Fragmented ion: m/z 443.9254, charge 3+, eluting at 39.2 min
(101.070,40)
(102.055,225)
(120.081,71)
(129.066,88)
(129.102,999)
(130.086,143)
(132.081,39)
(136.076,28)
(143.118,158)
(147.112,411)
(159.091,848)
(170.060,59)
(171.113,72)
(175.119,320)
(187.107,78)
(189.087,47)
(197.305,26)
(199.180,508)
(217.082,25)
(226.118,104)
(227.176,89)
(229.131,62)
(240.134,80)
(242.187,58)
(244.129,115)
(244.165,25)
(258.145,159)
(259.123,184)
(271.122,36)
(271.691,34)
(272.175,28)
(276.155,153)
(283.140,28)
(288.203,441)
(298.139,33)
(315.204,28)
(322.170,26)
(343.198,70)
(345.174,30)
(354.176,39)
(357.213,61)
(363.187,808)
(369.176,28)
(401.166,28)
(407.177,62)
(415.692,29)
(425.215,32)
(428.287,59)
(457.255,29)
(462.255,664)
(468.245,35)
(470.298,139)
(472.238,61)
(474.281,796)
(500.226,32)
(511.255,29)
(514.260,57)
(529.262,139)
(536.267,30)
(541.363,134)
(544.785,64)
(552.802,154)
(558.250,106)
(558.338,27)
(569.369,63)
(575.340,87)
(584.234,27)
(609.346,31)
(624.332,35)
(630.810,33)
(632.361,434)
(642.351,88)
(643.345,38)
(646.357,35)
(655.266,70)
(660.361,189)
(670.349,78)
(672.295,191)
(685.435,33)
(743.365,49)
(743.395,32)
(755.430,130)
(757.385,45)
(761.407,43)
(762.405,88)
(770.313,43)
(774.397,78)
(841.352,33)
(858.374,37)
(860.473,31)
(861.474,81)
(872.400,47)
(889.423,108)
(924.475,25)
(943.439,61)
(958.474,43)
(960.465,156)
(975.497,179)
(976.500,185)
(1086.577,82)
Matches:
1) LIKDVEGLVSEK (confidence 99%)
Modified residues: none | Precursor error: -0.6 ppm | Bonds covered: 10 of 11 | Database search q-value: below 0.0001 | From protein: Transcription elongation factor Spt6 (SMACR_06525, A0A8S8ZCZ9) | Taxon: Sordaria macrospora | Residues the ladder does not order: none
Fragment annotation: [(102.055, "imm. E"), (129.102, "y1-H2O"), (130.086, "y1-NH3"), (147.112, "y1"), (199.180, "a2"), (227.176, "b2"), (258.145, "y2-H2O"), (276.155, "y2"), (343.198, "internal KDV"), (345.174, "y3-H2O"), (357.213, "internal IKD"), (363.187, "y3"), (401.166, "internal DVEG"), (462.255, "y4"), (470.298, "b4"), (472.238, "internal KDVE"), (569.369, "b5"), (575.340, "y5"), (632.361, "y6"), (743.395, "y7-H2O"), (755.430, "b7"), (761.407, "y7"), (860.473, "y8"), (958.474, "y9-NH3"), (975.497, "y9"), (976.500, "y9 13C"), (1086.577, "y10-NH3")]

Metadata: The sample was obtained from Sordaria macrospora. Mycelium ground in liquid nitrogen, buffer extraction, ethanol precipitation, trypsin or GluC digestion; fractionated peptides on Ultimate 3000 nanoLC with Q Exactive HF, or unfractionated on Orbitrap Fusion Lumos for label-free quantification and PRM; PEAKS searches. Proteins were cut into peptides with trypsin.